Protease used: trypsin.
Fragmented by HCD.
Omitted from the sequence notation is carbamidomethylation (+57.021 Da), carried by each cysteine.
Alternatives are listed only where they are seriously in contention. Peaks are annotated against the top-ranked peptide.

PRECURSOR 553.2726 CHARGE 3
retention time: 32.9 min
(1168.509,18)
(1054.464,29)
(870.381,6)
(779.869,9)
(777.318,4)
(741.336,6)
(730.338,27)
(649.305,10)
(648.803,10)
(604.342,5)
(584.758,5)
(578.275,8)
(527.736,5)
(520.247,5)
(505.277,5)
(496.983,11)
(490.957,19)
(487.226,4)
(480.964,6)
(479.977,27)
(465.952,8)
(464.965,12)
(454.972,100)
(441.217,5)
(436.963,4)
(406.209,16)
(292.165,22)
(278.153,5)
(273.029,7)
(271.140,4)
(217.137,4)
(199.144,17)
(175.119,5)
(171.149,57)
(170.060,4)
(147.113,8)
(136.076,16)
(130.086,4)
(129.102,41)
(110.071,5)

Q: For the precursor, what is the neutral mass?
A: Neutral mass = 3 × (m/z − 1.00728) = 1656.796 Da.

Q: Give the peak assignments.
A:
* 171.149 = a(2)+
* 129.102 = y(1)-H2O+
* 1054.464 = y(8)+
* 730.338 = y(11)++
* 292.165 = internal YK
* 1168.509 = y(9)+
* 199.144 = b(2)+
* 136.076 = imm Y
* 406.209 = internal YKN
* 649.305 = y(10)++ iso1
* 648.803 = y(10)++
* 779.869 = y(12)++
* 147.113 = y(1)+
* 578.275 = y(4)+
* 741.336 = y(5)+
* 870.381 = y(6)+
* 441.217 = y(3)+
* 604.342 = b(5)+
* 527.736 = y(8)++
* 110.071 = imm H
* 505.277 = internal VYKN
* 584.758 = y(9)++
* 520.247 = y(12)+++
* 278.153 = y(2)+
* 130.086 = y(1)-NH3+
* 487.226 = y(11)+++
* 777.318 = internal PSEYHY

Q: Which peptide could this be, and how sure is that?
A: VVYKNPSEYHYMK
Certainty: confident
Runners-up: none